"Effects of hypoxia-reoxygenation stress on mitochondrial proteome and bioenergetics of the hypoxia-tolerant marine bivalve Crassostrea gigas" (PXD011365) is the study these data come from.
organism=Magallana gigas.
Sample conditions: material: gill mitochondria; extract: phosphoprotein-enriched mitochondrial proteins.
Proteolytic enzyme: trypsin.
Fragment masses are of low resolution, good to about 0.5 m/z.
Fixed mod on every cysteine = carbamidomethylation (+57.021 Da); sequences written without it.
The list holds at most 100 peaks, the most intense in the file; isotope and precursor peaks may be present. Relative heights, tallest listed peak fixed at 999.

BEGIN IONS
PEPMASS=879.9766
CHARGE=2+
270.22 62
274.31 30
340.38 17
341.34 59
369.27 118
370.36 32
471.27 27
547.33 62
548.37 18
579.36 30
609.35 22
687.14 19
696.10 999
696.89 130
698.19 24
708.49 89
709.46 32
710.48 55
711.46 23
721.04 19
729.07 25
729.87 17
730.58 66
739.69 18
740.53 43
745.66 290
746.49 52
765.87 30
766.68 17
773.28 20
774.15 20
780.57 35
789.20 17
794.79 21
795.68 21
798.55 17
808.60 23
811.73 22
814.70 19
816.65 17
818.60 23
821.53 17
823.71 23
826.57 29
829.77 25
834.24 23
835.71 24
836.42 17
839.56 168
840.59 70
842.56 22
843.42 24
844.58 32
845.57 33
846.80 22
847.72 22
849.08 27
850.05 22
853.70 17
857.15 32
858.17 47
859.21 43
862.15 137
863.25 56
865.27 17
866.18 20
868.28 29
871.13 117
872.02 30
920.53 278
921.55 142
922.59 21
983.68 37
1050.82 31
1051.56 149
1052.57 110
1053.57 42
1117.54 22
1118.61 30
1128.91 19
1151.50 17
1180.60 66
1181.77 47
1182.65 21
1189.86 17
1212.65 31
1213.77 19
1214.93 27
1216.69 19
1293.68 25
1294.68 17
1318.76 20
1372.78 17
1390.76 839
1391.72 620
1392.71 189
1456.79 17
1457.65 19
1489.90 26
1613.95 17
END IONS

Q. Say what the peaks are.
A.
* 274.31 = y2 +VR
* 547.33 = y5 +SAD
* 710.48 = y6 +Y
* 920.53 = y8 +PL
* 1051.56 = y9 +M
* 1180.60 = y10 +E
* 1293.68 = y11 +L
* 1390.76 = y12 +P
* 696.10 = y12^2
* 1489.90 = y13 +V
* 745.66 = y13^2
* 844.58 = y15^2 +VV
* 270.22 = b3 +AVV
* 369.27 = b4 +V
* 579.36 = b6 +PL
* 708.49 = b7 +E
* 839.56 = b8 +M
* 1212.65 = b11 +PLY
* 821.53 = b8-H2O
* 341.34 = a4
* 871.13 = precursor-H2O^2
* 370.36 = b4 iso1
* 548.37 = y5 iso1
* 709.46 = b7 iso1
* 711.46 = y6 iso1
* 840.59 = b8 iso1
* 921.55 = y8 iso1
* 1052.57 = y9 iso1
* 1181.77 = y10 iso1
* 1213.77 = b11 iso1
* 1294.68 = y11 iso1
* 1391.72 = y12 iso1

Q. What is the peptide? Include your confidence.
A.
#1 AVVVPLEMPLYSADVR: near certain

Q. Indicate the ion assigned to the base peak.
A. The ion y12^2 accounts for m/z 696.10: the last 12 residues (PLEMPLYSADVR), charge 2+.